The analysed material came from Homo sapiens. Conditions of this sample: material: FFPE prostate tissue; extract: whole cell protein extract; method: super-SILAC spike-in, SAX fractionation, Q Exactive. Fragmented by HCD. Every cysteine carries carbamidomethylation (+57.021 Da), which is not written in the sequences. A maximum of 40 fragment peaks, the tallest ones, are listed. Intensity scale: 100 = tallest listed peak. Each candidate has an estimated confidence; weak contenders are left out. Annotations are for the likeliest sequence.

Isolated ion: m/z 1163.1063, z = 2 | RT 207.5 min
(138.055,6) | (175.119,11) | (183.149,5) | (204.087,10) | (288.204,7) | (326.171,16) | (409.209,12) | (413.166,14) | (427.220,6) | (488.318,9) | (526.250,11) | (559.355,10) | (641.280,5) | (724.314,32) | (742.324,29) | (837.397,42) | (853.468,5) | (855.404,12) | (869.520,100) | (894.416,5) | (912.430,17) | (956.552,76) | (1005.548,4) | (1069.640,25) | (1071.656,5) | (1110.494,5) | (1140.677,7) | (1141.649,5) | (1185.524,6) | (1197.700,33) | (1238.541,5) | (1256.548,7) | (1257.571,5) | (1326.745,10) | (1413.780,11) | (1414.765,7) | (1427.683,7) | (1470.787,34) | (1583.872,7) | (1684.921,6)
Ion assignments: {"175.119": "y1", "288.204": "y2", "326.171": "int. DPL", "413.166": "b4", "427.220": "int. PLDT", "488.318": "y4", "526.250": "b5", "559.355": "y5", "641.280": "b6", "724.314": "b7-H2O", "742.324": "b7", "837.397": "b8-H2O", "855.404": "b8", "869.520": "y9", "894.416": "b9-H2O", "912.430": "b9", "956.552": "y10", "1005.548": "y21(2+)", "1069.640": "y11", "1110.494": "b11-H2O", "1140.677": "y12", "1185.524": "b12", "1197.700": "y13", "1238.541": "b13-H2O", "1256.548": "b13", "1326.745": "y14", "1413.780": "y15", "1470.787": "y16", "1583.872": "y17", "1684.921": "y18"}
Peptide call: (ac)-ASDPLDTLGSEGALSPGGVASLLR [99%]
PTMs: acetylation on the N-terminus
Theoretical neutral mass: 2324.1860 Da
Error: +5.2 ppm
Explained intensity: 90%
Bonds covered: 17 of 23
Order not shown by the fragments: A1-D3, P16-V19, S21-L22